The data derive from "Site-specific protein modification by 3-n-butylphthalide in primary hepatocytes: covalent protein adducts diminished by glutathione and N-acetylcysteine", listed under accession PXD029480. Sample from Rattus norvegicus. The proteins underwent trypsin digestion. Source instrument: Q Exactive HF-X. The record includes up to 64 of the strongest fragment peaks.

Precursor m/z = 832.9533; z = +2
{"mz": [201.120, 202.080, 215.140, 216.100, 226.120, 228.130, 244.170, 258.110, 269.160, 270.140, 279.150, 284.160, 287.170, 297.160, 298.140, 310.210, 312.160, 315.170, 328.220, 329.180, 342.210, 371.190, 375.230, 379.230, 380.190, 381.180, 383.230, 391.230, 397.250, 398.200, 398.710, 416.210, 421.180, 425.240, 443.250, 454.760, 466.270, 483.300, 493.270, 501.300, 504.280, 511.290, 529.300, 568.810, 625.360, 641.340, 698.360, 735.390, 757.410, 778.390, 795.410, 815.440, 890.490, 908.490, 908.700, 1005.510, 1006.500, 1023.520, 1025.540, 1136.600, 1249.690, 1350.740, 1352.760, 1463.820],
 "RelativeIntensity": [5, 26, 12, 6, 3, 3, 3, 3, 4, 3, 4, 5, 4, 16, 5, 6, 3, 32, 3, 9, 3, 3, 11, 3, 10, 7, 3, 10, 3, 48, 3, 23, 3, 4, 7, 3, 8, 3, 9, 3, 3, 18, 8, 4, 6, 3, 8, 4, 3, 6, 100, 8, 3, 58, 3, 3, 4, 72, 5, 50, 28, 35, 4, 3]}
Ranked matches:
* NSLTLIDLPGHESLR (99%)
Chemical formula: C72H121N21O24
Calculated mass: 1663.8893 Da
Precursor mass error: +1.6 ppm
Intensity explained: 80%
Backbone bonds with an ion: 11 of 14
Precursor neutral mass: 1663.892 Da
Termini: one end was not made by the enzyme
Annotation:
b2: 202.080
int. LT: 215.140
a3: 287.170
b3-H2O: 297.160
b3-NH3: 298.140
b3: 315.170
y3: 375.230
b4-H2O: 398.200
b4: 416.210
int. TLID: 443.250
y8²⁺: 454.760
a5: 501.300
y4: 504.280
b5-H2O: 511.290
b5: 529.300
y10²⁺: 568.810
y11²⁺: 625.360
y5: 641.340
y6: 698.360
b7: 757.410
y7-NH3: 778.390
y7: 795.410
y8-H2O: 890.490
y8: 908.490
y9-H2O: 1005.510
y9-NH3: 1006.500
y9: 1023.520
y10: 1136.600
y11: 1249.690
y12: 1350.740
y13: 1463.820